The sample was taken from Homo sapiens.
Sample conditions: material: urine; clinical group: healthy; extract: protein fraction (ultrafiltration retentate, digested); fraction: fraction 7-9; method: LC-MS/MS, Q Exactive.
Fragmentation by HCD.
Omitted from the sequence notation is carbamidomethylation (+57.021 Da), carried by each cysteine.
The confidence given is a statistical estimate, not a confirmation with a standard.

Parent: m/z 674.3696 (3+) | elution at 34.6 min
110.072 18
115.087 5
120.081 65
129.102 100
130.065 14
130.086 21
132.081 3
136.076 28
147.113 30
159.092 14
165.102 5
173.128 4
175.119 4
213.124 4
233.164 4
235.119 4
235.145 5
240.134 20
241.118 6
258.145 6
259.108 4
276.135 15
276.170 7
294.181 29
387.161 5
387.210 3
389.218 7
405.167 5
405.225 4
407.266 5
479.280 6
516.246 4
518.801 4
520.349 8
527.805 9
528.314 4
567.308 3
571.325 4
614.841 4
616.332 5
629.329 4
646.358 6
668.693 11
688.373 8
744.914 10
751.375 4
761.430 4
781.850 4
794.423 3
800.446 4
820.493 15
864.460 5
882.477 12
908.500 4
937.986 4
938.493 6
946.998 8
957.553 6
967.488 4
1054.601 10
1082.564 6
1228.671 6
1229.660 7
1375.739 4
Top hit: KEFQLFSSPHGKDLLFK
Conf.: 0.99
Close rivals: none
Mods: none; Formula: C96H145N23O25; Theoretical neutral mass: 2020.0782 Da; Intensity explained: 76%; Protein match: Serotransferrin (TF, P02787); Organism: Homo sapiens; Precursor neutral mass: 2020.087 Da; Order taken from the database: F3-Q4, G11-D13
Explained peaks: y1 = 147.113 | y2 = 294.181 | y3 = 407.266 | y4 = 520.349 | y7 = 820.493 | y8 = 957.553 | y8++ = 479.280 | y9 = 1054.601 | y9++ = 527.805 | y10++ = 571.325 | y11 = 1228.671 | y11++ = 614.841 | y12 = 1375.739 | y12++ = 688.373 | y13++ = 744.914 | y15++ = 882.477 | y16++ = 946.998 | b2 = 258.145 | b5 = 646.358 | b8 = 967.488 | b13++ = 751.375 | b15++ = 864.460 | b16++ = 937.986 | y1-H2O = 129.102 | y1-NH3 = 130.086 | y2-H2O = 276.170 | y9-H2O++ = 518.801 | y16-NH3++ = 938.493 | b2-H2O = 240.134 | b2-NH3 = 241.118 | b4-NH3 = 516.246 | b5-NH3 = 629.329 | precursor-NH3+++ = 668.693 | internal PH = 235.119 | internal FQ = 276.135 | internal FQL = 389.218 | immonium H = 110.072 | immonium F = 120.081